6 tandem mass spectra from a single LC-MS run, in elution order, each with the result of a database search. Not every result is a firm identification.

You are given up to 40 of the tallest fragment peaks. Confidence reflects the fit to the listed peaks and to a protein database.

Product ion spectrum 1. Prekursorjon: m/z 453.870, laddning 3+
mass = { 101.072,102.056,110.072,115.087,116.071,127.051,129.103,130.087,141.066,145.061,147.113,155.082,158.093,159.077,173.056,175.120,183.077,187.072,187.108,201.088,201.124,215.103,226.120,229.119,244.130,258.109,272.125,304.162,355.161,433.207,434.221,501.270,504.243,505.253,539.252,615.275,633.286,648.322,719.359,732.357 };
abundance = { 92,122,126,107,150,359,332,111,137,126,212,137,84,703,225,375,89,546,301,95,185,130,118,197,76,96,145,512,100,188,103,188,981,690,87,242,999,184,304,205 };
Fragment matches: none
Peptide call: no confident match

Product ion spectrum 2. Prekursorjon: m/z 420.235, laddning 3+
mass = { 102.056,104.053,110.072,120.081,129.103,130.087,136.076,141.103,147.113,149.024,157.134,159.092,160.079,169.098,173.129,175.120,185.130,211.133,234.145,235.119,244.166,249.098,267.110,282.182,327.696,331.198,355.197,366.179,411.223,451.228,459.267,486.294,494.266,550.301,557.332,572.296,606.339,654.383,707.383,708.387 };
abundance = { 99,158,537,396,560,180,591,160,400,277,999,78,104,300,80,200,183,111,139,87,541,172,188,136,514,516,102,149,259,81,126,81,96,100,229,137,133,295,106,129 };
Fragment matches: none
Peptide call: unknown

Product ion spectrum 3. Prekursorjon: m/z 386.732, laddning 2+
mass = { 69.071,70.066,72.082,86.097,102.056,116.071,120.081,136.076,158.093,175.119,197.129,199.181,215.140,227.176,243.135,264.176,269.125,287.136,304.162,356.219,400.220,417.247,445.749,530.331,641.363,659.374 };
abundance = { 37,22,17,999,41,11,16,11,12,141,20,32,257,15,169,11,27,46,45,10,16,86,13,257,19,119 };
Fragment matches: 417.247 y4, 530.331 y5, 659.374 y6, 243.135 b2, 356.219 b3, 400.220 y4-NH3, 641.363 y6-H2O, 215.140 a2, 86.097 imm. L/I, 102.056 imm. E
Peptide call: LELAQAK (45%); alternatively other (55%)

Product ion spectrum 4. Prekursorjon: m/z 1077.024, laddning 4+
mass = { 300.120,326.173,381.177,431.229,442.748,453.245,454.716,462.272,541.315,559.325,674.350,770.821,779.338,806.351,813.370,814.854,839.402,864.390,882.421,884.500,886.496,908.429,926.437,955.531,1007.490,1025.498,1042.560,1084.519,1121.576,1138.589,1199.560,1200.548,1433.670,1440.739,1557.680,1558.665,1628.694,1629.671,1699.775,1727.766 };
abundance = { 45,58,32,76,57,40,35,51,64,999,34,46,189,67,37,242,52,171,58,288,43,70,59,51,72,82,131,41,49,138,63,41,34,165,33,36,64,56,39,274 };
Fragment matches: none
Peptide call: no peptide assigned

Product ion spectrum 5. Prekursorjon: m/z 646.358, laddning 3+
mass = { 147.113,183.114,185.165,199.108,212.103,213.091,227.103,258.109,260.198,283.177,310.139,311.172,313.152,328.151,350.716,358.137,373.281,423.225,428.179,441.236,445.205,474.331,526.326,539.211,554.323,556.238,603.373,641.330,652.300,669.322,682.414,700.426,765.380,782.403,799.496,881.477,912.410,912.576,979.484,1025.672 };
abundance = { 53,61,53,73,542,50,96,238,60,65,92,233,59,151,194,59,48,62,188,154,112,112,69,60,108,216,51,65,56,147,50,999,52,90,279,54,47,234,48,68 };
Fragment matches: none
Peptide call: not identified

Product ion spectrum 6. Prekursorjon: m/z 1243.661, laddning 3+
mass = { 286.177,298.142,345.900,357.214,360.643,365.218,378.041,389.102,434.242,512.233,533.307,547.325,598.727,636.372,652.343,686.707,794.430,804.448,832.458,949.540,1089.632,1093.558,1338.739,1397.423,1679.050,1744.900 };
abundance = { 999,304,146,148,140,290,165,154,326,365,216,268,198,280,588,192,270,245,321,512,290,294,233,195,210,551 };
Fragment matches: none
Peptide call: no peptide assigned

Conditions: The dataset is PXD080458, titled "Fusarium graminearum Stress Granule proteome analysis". The sample is from Fusarium graminearum. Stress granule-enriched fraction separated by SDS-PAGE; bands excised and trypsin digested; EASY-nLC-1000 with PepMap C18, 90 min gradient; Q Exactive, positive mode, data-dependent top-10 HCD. Conditions of this sample: extract: stress granule-enriched fraction. Enzymatic digestion was performed using trypsin. Measured on Q Exactive.